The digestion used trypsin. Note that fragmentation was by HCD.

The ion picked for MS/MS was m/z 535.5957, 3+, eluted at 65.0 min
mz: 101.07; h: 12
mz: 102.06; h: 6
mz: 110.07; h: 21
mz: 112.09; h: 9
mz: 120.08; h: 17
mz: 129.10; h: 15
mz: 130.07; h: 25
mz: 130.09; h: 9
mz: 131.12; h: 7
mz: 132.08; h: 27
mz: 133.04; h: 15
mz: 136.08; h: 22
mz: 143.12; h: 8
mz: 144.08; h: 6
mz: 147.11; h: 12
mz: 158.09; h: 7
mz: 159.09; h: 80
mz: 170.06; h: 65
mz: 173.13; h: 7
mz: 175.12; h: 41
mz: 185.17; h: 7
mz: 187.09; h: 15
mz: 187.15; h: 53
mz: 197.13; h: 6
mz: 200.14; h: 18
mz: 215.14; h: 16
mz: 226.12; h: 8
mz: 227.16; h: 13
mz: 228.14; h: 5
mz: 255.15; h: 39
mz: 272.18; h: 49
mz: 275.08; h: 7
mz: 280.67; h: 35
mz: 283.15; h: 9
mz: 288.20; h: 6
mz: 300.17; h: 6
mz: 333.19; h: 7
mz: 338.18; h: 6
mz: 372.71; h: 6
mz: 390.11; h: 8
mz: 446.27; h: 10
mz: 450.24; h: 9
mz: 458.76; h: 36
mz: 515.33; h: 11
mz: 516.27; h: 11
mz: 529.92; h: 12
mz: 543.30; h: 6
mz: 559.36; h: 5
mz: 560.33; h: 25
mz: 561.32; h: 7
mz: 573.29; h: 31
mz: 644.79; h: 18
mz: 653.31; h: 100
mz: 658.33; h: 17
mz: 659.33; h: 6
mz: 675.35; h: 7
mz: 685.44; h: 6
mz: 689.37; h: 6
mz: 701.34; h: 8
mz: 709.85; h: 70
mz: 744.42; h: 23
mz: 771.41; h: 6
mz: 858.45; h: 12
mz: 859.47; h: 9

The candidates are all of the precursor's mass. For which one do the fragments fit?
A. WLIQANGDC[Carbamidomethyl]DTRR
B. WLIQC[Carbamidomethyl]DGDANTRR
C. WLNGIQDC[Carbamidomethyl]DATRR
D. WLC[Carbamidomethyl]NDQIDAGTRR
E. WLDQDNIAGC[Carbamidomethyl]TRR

Option D: WLC[Carbamidomethyl]NDQIDAGTRR. Compare the matched b and y ions: 4 for A, 5 for B, 4 for C, 11 for D and 4 for E.

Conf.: 0.99
Explained peaks:
175.12: y1
560.33: y5
280.67: y5 2+
675.35: y6
338.18: y6 2+
458.76: y8 2+
516.27: y9 2+
573.29: y10 2+
653.31: y11 2+
709.85: y12 2+
300.17: b2
158.09: y1-NH3
543.30: y5-NH3
658.33: y6-NH3
771.41: y7-NH3
450.24: y8-NH3 2+
644.79: y11-NH3 2+
701.34: y12-NH3 2+
272.18: a2
529.92: precursor-NH3 3+
275.08: int C[Carbamidomethyl]N
390.11: int C[Carbamidomethyl]ND
101.07: immonium Q
112.09: immonium R-NH3
133.04: immonium C(cam)
159.09: immonium W